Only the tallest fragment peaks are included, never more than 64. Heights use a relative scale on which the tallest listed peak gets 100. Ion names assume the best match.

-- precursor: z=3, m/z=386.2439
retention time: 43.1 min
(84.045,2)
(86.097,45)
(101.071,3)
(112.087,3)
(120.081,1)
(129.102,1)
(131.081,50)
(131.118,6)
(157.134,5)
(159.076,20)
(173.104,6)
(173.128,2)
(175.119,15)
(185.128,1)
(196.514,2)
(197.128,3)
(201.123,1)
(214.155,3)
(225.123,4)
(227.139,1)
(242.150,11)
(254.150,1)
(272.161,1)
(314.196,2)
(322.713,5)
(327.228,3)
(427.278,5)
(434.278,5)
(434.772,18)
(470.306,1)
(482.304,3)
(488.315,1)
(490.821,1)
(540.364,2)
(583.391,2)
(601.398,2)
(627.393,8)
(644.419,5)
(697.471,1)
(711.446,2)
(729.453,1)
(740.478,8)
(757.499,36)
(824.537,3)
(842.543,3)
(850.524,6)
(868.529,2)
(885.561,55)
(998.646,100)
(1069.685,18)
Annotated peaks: y8 = 998.646; y7 = 885.561; a2 = 131.081; imm. L/I = 86.097; y6 = 757.499; b2 = 159.076; y9 = 1069.685; y7-NH3 2+ = 434.772; y1 = 175.119; internal LQ = 242.150; y5-NH3 = 627.393; y6-NH3 = 740.478; y7-H2O 2+ = 434.278; internal AL-CO = 157.134; y5 = 644.419; y3-NH3 = 427.278; y5 2+ = 322.713; imm. Q = 101.071; imm. R-NH3 = 112.087; internal LQ-CO = 214.155; y4-NH3 = 540.364; internal LS-CO = 173.128; y2-NH3 = 314.196; imm. Q-NH3 = 84.045; y7-NH3 = 868.529; internal AL = 185.128; b3-H2O = 254.150; y8-H2O 2+ = 490.821; internal SLLR = 470.306; b3 = 272.161; internal LS = 201.123
Top candidate: SALQLSLLRR
Reliability: confident, 99%
Lower-ranked matches: nothing close
Modifications: none
Molecular formula: C50H93N17O14
Calculated mass: 1155.7088 Da
Error: +0.9 ppm
Share of listed intensity explained: 89%
Bonds covered: 6 of 9
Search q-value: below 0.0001
Order taken from the database: S6-R9

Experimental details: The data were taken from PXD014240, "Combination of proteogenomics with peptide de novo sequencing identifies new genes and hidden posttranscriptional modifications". organism=Sordaria macrospora. Conditions of this sample: strain: R19027 (wild type); genotype: wild type; genome: PRJNA391581; material: mycelium; time: 7 days; medium: BMM liquid medium; method: trypsin digestion, pH 8. Digest: trypsin.